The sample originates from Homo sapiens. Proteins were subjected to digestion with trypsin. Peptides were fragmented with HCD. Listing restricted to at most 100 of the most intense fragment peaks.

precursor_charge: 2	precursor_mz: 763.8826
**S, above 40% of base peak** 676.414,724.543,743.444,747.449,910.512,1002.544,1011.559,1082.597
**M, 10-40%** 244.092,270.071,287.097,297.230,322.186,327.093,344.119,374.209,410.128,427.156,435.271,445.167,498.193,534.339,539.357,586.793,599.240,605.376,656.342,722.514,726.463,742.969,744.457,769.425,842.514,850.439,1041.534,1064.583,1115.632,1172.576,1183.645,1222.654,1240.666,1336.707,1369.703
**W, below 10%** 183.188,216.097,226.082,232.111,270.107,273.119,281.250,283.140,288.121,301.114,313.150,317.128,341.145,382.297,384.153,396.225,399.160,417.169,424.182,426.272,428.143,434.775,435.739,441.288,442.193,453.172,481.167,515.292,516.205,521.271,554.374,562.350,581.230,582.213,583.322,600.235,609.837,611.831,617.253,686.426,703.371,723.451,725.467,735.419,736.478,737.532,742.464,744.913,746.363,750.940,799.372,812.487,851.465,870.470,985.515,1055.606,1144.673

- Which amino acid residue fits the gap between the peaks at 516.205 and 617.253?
  Taking the difference yields 101.048, in agreement with threonine (T), residue mass 101.048.

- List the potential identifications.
  - (carb)-NEGTATYAAAVLFR | very strong

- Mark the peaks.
  322.19 y2, 435.27 y3, 534.34 y4, 605.38 y5, 676.41 y6, 747.45 y7, 910.51 y8, 1011.56 y9, 1082.60 y10, 1183.65 y11, 1240.67 y12, 1369.70 y13, 287.10 b2, 344.12 b3, 445.17 b4, 516.21 b5, 617.25 b6, 1064.58 y10-H2O, 583.32 y11-H2O(2+), 1222.65 y12-H2O, 611.83 y12-H2O(2+), 270.07 b2-NH3, 327.09 b3-NH3, 427.16 b4-H2O, 428.14 b4-NH3, 498.19 b5-H2O, 599.24 b6-H2O, 417.17 a4, 270.11 internal-EGT-H2O, 288.12 internal-EGT

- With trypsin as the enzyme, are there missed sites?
  Missed cleavages: none.